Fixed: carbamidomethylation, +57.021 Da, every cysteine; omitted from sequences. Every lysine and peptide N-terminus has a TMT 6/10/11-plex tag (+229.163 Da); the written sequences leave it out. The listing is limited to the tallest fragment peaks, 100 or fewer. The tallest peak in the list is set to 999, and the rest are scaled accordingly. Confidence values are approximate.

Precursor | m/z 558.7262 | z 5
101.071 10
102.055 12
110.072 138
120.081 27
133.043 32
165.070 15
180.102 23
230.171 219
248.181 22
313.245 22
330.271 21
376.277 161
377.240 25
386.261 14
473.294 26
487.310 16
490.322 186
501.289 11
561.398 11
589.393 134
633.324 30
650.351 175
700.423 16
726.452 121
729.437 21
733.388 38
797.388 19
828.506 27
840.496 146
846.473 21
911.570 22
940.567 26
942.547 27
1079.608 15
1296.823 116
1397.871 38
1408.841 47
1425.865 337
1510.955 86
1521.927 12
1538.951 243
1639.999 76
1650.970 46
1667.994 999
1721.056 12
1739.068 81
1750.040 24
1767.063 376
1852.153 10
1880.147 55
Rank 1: FLVHNVKELEVLLM[Oxidation]CNK
How sure: confident
Elemental formula: C118[13C]12H216N27[15N]3O32S2
Precursor mass error: -0.2 ppm
Cleavages seen: 14 of 16
From protein: Large ribosomal subunit protein eL32 (RPL32, P62910)
Location: 77-93
Species: Homo sapiens
Marked peaks: 376.277 is y1, 650.351 is y3, 797.388 is y4, 377.240 is b1, 490.322 is b2, 589.393 is b3, 726.452 is b4, 840.496 is b5, 1296.823 is b7, 1425.865 is b8, 1538.951 is b9, 1667.994 is b10, 1767.063 is b11, 1880.147 is b12, 473.294 is y2-NH3, 633.324 is y3-NH3, 733.388 is y4-CH4SO, 846.473 is y5-CH4SO, 1408.841 is b8-NH3, 1521.927 is b9-NH3, 1650.970 is b10-NH3, 1750.040 is b11-NH3, 561.398 is a3, 1397.871 is a8, 1510.955 is a9, 1639.999 is a10, 1739.068 is a11, 1852.153 is a12, 487.310 is int KE, 700.423 is int NVKE, 729.437 is int KELE, 102.055 is imm. E, 110.072 is imm. H, 120.081 is imm. F, 133.043 is imm. C(cam), 230.171 is tag ion

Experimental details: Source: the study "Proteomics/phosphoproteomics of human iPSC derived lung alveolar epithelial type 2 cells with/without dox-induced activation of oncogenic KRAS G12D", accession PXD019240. The sample comes from Homo sapiens. Sample conditions: strain: iPSC line with NKX2-1 GFP and SFTPC tdTomato reporters; material: iPSC-derived alveolar epithelial type 2 cells; genotype: doxycycline-inducible KRAS G12D in AAVS1; extract: whole proteome; tmt mix: doxycycline vs vehicle. The proteins underwent trypsin digestion. Recorded on Q Exactive HF-X. Fragments with a clear isotope pattern were recalculated as singly charged ions.